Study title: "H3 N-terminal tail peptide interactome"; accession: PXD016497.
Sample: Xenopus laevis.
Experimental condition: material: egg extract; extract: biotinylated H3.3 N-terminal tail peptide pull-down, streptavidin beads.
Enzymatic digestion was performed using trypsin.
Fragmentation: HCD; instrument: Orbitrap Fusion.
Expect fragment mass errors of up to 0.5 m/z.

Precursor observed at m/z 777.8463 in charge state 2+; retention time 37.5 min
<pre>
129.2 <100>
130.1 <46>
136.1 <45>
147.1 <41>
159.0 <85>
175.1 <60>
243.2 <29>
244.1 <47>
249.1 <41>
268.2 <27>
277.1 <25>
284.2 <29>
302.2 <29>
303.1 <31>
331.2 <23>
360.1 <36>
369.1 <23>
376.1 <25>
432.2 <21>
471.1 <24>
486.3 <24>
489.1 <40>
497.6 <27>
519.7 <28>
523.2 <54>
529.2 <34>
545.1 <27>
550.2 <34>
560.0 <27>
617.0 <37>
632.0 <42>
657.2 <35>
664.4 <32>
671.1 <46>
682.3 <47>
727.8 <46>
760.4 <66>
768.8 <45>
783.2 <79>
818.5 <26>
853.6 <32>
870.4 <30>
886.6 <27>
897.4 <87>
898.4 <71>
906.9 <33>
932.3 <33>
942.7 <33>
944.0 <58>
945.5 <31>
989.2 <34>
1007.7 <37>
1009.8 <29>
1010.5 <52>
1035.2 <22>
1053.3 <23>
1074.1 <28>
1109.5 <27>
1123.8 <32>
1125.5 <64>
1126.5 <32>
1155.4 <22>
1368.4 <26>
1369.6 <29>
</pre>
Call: SVDQDLNMEYGQR
P(correct): 0.99
Precursor mass error: +0.0 ppm
Bonds covered: 10 of 12
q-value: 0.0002
Protein match: MGC68999 protein (MGC68999, Q7T0T8)
Position in protein: 184-196
Neutral mass: 1553.678 Da
Residues the ladder does not order: S1-V2, M8-E9
Matched peaks: 175.1 y1, 303.1 y2, 360.1 y3, 523.2 y4, 783.2 y6, 897.4 y7, 1010.5 y8, 1125.5 y9, 1368.4 y11, 302.2 b3, 545.1 b5, 284.2 b3-H2O, 159.0 a2, 768.8 precursor-H2O++, 136.1 imm Y, 1126.5 y9 13C